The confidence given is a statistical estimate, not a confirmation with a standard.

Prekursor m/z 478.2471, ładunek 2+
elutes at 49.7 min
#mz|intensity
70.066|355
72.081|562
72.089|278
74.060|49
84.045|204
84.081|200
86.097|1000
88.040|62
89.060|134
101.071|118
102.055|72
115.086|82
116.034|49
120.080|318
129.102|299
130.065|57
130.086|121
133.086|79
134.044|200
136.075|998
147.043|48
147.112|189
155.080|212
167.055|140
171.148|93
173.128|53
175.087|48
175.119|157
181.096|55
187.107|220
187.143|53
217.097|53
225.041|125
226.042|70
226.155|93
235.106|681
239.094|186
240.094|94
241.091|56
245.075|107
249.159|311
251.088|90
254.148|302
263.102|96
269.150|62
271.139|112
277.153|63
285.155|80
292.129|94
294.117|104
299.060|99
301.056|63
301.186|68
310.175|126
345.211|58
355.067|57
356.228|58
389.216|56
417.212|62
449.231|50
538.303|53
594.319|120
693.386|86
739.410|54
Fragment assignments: Imm-V 72.081, Imm-K-NH3 84.081, Imm-L/I 86.097, a1 88.040, Imm-F 120.080, y1-H2O 129.102, y1-NH3 130.086, Imm-Y 136.075, y1 147.112, a2 235.106, int(IY-CO) 249.159, b2 263.102, y4^2 269.150, int(VGN) 271.139, int(IY) 277.153, int(GNI) 285.155, y2 310.175, y5 594.319, y6 693.386
Interpretation: DFVGNIYK
ID confidence: 98%
Modifications: none
Elemental formula: C45H66N10O13
Calculated monoisotopic mass: 954.4811 Da
Precursor error: -1.5 ppm
From protein: Ribonuclease G (rng, A0A0K2G8M1)
Organism: Nitrospira moscoviensis
Observed mass: 954.480 Da
Order not fixed by the main ion series: D1-F2, N5-I6

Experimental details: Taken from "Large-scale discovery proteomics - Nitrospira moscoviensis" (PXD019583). Source species: Nitrospira moscoviensis. Recorded for this sample: run type: fraction series; strain: M-1; genome: NZ_CP011801.1; material: cells; medium: NOB mineral salts medium with nitrite; setting: membrane bioreactor, steady state; extract: soluble protein fraction, high pH reversed-phase fractionated; fraction: high pH fraction 3. Protease for the digest: trypsin. Data acquired on Q Exactive.